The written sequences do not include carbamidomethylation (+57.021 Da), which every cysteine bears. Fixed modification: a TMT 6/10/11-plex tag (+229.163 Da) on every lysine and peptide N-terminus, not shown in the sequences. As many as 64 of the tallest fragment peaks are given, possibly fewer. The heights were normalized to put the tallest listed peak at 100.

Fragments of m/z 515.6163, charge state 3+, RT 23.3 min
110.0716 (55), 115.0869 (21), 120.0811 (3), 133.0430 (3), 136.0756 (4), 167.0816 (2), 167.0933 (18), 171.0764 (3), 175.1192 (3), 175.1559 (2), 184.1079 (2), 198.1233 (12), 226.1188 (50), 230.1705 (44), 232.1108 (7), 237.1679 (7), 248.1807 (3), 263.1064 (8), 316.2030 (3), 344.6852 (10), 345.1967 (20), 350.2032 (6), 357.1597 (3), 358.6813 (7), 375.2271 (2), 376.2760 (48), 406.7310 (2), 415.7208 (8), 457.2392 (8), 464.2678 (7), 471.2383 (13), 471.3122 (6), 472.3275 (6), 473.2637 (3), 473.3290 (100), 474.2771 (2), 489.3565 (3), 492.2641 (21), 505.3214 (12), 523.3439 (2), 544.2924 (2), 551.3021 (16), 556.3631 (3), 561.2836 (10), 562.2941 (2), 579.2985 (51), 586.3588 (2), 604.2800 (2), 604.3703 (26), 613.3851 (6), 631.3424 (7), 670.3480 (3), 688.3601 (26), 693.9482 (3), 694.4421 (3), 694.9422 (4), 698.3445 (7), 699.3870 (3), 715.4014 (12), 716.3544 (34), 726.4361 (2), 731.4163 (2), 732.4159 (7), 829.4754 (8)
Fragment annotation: 376.2760: y1 +K, 473.3290: y2 +P, 237.1679: y2^2+, 604.3703: y3 +M, 732.4159: y4 +Q, 829.4754: y5 +P, 345.1967: b1 +D, 492.2641: b2 +F, 579.2985: b3 +S, 716.3544: b4 +H, 358.6813: b4^2+, 471.2383: b6^2+ +PQ, 586.3588: y3-H2O, 715.4014: y4-NH3, 406.7310: y5-NH3^2+, 561.2836: b3-H2O, 698.3445: b4-H2O, 464.2678: a2, 551.3021: a3, 688.3601: a4, 198.1233: int(PQ-CO), 226.1188: int(PQ), 357.1597: int(PQM), 110.0716: imm. H, 120.0811: imm. F, 230.1705: intact tag
Shortlist:
1) DFSHPQMPK: 99%
Mods: only the fixed ones; Elemental formula: C64[13C]8H111N15[15N]2O18S; Backbone bonds with an ion: 8 of 8; Source protein: T-complex protein 1 subunit epsilon (CCT5, P48643); Order not fixed by the main ion series: none

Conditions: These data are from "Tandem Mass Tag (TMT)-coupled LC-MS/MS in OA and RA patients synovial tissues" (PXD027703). This sample is of Homo sapiens origin. Synovial tissue lysed in SDT buffer (SDS, Tris, DTT), trypsin digestion, TMT labelling, high pH reversed-phase fractionation into fractions, LC-MS/MS on Q Exactive. Sample conditions: run type: fraction series; material: synovial tissue; mixed groups: rheumatoid arthritis pools and osteoarthritis pools; extract: high pH reversed-phase peptide fraction. Enzyme: trypsin. Acquisition details: instrument Q Exactive, fragmentation HCD.